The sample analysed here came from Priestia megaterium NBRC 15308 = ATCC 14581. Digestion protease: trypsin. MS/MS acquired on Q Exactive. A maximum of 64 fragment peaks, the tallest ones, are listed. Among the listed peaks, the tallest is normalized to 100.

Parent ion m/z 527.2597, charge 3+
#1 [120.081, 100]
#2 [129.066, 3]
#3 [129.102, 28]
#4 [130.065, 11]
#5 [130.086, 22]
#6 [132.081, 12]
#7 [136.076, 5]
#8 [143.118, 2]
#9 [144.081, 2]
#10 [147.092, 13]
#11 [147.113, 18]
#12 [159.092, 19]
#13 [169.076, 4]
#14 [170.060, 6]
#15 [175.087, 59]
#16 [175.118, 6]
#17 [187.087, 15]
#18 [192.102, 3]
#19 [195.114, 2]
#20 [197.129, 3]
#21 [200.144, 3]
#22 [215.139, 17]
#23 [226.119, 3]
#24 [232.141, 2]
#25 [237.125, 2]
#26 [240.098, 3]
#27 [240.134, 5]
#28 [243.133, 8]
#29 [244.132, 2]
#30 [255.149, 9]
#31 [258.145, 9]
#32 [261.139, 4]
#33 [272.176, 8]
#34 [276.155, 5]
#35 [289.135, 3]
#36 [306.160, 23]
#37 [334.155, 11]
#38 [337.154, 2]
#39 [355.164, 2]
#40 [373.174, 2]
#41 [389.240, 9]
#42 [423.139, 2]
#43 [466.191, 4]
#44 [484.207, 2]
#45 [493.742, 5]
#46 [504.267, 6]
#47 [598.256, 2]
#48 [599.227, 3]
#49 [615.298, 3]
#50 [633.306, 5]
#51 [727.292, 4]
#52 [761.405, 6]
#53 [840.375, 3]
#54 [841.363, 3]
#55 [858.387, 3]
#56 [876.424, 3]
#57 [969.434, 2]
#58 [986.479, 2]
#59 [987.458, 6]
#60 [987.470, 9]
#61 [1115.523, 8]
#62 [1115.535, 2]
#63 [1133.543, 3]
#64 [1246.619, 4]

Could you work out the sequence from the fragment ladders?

Precursor record: m/z 527.2597 | charge 3+ | neutral mass 1578.757 Da.

In the y series, reading runs from the C-terminus and begins at water plus a proton (19.018):
y1 147.113: +128.095 = K
y2 276.155: +129.042 = E
y3 389.240: +113.085 = L/I
y4 504.267: +115.027 = D
y5 633.306: +129.039 = E
y6 761.405: +128.099 = K
y7 876.424: +115.019 = D
y9 1133.543: +257.119 = a gap that fits A + W, or E + K, or E + Q (order open)
y10 1246.619: +113.076 = L/I
MH+ exceeds the last y ion by 333.15, corresponding to a gap that fits F + W (order open)

Together the steps give [gap 333.15]L[gap 257.119]DKEDLEK, with each open stretch written as its mass. L = Leu or Ile.

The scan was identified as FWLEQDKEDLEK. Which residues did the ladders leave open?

- FW: calculated 333.148, observed 333.15
- EQ: calculated 257.101, observed 257.119
Total: 1578.757 Da calculated, 1578.757 Da from the precursor.

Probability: 98%
Peak identities: Imm-F 120.081, y1-H2O 129.102, y1-NH3 130.086, y1 147.113, Imm-W 159.092, internal LE-CO 215.139, internal LE 243.133, y2-H2O 258.145, y2 276.155, a2 306.160, b2 334.155, internal DKE-H2O 355.164, internal DKE 373.174, y3 389.240, y8-H2O^2 493.742, y4 504.267, y5-H2O 615.298, y5 633.306, y6 761.405, y7 876.424, y8-H2O 986.479, y8-NH3 987.458, y9-H2O 1115.523, y9 1133.543, y10 1246.619